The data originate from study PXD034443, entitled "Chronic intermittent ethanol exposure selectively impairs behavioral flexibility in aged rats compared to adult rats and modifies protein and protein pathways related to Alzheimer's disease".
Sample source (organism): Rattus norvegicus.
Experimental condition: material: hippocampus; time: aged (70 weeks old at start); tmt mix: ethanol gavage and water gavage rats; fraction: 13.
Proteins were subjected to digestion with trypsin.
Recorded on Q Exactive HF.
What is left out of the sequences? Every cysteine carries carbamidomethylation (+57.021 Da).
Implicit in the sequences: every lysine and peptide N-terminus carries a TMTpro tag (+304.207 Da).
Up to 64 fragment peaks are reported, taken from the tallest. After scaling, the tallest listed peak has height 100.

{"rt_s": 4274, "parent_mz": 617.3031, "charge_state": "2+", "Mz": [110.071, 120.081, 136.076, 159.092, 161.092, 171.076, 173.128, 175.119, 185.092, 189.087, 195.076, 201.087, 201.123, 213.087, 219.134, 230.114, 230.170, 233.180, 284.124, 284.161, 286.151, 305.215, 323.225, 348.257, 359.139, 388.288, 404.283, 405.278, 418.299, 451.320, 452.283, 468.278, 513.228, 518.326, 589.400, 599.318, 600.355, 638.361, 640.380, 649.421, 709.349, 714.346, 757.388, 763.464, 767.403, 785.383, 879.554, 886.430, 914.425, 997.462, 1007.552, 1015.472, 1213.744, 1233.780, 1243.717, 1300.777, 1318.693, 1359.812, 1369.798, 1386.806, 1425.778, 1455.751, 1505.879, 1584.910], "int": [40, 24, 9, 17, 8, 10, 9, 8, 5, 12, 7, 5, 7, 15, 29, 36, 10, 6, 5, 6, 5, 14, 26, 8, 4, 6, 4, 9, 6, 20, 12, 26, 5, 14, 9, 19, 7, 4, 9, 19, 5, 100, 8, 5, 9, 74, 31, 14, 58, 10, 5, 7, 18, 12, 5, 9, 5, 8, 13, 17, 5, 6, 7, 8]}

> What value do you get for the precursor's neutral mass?
1232.592 Da, where the mass equals 2 times (m/z − 1.00728).

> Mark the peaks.
219.13	y2+ +SL
468.28	b1+ +Y
599.32	b2+ +M
714.35	b3+ +D
785.38	b4+ +A
914.43	b5+ +E
1015.47	b6+ +T
201.12	y2-H2O+
997.46	b6-H2O+
757.39	a4+
886.43	a5+
136.08	imm. Y
305.22	cleaved tag

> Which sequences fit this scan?
YMDAETSL
Match probability: 99%
Other contenders: nothing close